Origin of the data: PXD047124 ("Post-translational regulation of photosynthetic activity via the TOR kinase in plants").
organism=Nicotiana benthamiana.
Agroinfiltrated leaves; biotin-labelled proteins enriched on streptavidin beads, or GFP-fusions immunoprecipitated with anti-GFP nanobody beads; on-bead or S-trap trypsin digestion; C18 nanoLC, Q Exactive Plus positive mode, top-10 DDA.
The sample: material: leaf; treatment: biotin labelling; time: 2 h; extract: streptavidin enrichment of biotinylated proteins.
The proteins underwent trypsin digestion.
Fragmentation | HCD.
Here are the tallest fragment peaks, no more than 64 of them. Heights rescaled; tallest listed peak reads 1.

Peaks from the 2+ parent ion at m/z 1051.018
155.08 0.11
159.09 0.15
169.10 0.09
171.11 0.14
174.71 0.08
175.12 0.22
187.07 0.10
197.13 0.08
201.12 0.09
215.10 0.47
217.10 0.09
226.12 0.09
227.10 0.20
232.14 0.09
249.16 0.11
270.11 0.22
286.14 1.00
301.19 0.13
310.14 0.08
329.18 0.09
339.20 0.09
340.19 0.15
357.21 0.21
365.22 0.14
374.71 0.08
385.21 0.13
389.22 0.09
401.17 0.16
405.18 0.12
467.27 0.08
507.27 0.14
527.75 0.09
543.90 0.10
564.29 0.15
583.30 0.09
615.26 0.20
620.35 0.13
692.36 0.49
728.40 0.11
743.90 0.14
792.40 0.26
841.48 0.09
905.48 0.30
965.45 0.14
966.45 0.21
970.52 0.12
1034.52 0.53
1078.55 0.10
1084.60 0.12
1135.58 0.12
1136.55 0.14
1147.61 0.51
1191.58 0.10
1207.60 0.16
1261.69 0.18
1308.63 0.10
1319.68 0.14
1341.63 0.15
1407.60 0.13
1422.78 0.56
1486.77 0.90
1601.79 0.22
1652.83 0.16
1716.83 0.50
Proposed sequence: VDAVDDPELLELVEM[Oxidation]ELR (confidence 99%)
Modified residues: oxidation on M15
Formula: C90H149N21O34S
Theoretical neutral mass: 2100.0297 Da
Share of listed intensity explained: 59%
Residues the ladder does not order: V1-D2, P7-L9, V13-E14, M15-L17
Fragment ions: 171.11 is internal AV, 175.12 is y1, 187.07 is internal DA, 215.10 is b2, 227.10 is internal PE, 286.14 is b3, 340.19 is internal PEL, 357.21 is a4, 385.21 is b4, 401.17 is internal DAVD, 564.29 is y4, 615.26 is b6, 743.90 is y12(2+), 792.40 is y6, 905.48 is y7, 970.52 is y8-CH4SO, 1034.52 is y8, 1147.61 is y9, 1422.78 is y12-CH4SO, 1486.77 is y12, 1601.79 is y13, 1652.83 is y14-CH4SO, 1716.83 is y14